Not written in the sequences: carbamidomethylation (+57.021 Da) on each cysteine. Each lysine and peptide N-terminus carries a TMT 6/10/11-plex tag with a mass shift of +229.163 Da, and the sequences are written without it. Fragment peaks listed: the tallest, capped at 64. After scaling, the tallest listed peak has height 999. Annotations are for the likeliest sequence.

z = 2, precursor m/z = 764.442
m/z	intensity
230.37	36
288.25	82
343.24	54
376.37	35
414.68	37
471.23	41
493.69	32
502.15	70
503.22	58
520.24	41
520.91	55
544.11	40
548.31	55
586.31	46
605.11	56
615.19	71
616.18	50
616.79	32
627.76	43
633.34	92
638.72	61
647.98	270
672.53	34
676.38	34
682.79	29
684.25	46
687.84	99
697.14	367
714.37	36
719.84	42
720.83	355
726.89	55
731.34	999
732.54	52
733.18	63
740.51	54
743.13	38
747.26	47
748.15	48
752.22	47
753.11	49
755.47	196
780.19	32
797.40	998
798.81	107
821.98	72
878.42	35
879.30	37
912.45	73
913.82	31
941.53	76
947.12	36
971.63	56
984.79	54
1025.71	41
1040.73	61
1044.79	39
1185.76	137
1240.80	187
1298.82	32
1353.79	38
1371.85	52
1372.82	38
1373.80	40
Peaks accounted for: 731.34 is b4 | 797.40 is y7 | 755.47 is precursor-H2O^2 | 1240.80 is b9 | 1185.76 is y10 | 288.25 is y2 | 941.53 is b6 | 912.45 is y8 | 1040.73 is b7 | 343.24 is b1 | 732.54 is b4 iso1 | 471.23 is y4-NH3 | 1025.71 is y9 | 1353.79 is b10
Top candidate: LCIDPLVAELR
ID confidence: almost certain
Modifications: only the fixed ones; Elemental formula: C65[13C]4H119N16[15N]O19S; Calculated mass: 1526.8693 Da; Explained intensity: 48%; Bond coverage: 8 of 10; Source protein: carnosine N-methyltransferase (PAPYR_9280, A0ABQ8UEG2); Protein positions: 75-85; Observed mass: 1526.869 Da; Residues whose order the peaks leave open: P5-L6, A8-E9

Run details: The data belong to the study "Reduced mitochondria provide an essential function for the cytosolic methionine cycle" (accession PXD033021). The specimen is from Paratrimastix pyriformis. Sample details: material: cells; tmt channels: differential centrifugation subcellular fractions (LOPIT). Digested with trypsin. The measurements used Orbitrap Fusion as the mass spectrometer and CID for fragmentation. MS2 resolution: low (0.5 m/z tolerance).